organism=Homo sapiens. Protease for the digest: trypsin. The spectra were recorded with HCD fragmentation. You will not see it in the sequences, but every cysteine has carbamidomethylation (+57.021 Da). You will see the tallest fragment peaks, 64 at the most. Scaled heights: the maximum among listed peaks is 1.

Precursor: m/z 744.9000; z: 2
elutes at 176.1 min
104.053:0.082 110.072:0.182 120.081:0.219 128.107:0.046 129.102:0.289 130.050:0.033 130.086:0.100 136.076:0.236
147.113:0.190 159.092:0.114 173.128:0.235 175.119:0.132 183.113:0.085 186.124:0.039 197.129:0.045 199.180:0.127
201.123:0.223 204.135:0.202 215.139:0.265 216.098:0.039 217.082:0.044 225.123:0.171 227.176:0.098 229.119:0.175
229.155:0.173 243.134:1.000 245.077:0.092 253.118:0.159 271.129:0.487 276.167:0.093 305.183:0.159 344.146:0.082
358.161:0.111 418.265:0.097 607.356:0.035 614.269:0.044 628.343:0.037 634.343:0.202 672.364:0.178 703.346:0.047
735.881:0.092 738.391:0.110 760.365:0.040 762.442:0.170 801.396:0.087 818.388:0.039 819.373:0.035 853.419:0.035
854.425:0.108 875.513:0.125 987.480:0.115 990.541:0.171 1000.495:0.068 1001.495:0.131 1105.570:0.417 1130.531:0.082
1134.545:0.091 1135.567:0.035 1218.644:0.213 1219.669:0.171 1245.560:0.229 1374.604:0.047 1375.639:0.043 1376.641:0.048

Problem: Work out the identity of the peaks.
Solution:
  129.102 y1-H2O
  130.050 a1
  130.086 y1-NH3
  147.113 y1
  186.124 y2-H2O
  197.129 internal-LT-H2O
  199.180 internal-LL-CO
  201.123 internal-LD-CO
  204.135 y2
  215.139 internal-LT
  217.082 internal-SE
  227.176 internal-LL
  229.119 internal-LD
  243.134 a2
  253.118 b2-H2O
  271.129 b2
  305.183 y3
  344.146 internal-LDD
  418.265 y4
  614.269 b5
  634.343 y6
  735.881 prec-H2O++
  762.442 y7
  875.513 y8
  990.541 y9
  1105.570 y10
  1218.644 y11

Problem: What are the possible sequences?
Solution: [Acetyl]-DLLDDLKSELTGK
Assignment confidence: 0.99